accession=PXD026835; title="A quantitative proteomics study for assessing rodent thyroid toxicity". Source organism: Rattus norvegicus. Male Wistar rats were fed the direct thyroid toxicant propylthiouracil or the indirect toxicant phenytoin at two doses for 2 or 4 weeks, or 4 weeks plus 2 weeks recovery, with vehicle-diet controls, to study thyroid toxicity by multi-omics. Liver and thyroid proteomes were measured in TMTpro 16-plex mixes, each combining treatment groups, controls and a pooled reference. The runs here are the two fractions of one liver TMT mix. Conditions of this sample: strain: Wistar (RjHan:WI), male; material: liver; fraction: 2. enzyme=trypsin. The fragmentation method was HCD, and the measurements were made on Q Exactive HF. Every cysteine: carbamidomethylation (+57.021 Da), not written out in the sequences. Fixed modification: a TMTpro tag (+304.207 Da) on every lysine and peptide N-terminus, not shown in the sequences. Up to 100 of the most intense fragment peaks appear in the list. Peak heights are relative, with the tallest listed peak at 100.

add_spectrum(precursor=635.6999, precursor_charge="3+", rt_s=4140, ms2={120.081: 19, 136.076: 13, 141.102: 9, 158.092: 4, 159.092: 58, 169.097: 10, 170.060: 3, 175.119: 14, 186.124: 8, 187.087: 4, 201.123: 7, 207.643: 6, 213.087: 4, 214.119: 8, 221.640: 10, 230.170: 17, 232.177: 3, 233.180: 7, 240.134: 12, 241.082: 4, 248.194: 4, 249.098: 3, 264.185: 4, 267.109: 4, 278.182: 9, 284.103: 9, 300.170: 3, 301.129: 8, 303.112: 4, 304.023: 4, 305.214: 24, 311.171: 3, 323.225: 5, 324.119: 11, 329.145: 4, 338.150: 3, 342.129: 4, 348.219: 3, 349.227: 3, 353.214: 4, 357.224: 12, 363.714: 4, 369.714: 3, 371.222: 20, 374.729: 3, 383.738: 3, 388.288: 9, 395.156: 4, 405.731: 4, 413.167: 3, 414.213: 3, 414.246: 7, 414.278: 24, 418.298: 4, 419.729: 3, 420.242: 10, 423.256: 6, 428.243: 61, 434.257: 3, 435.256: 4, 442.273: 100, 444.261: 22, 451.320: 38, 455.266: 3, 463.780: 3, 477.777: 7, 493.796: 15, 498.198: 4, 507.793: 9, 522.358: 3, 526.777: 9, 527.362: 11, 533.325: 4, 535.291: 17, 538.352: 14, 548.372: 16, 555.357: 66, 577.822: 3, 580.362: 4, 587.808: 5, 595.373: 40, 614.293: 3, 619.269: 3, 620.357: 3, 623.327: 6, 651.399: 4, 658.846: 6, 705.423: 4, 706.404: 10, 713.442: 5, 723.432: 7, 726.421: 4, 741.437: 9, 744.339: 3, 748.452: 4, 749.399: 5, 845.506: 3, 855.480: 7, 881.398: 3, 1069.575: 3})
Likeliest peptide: HLWNVDLQGSK (prob. 0.99)
Error: +0.7 ppm; Protein's organism: Rattus norvegicus; Neutral mass: 1904.078 Da
Peak identities: 159.092 Imm-W; 186.124 NV-CO internal; 214.119 NV internal; 221.640 b1²⁺; 278.182 b2²⁺; 300.170 LW internal; 301.129 WN internal; 305.214 tag ion; 329.145 NVD internal; 353.214 y4-H2O²⁺; 371.222 b3²⁺; 414.213 LWN internal; 414.278 a1; 419.729 b4-NH3²⁺; 428.243 b4²⁺; 442.273 b1; 451.320 y1; 477.777 b5²⁺; 526.777 b6-NH3²⁺; 527.362 a2; 535.291 b6²⁺; 538.352 y2; 555.357 b2; 595.373 y3; 705.423 y4-H2O; 706.404 y4-NH3; 713.442 a3; 723.432 y4; 741.437 b3; 855.480 b4; 1069.575 b6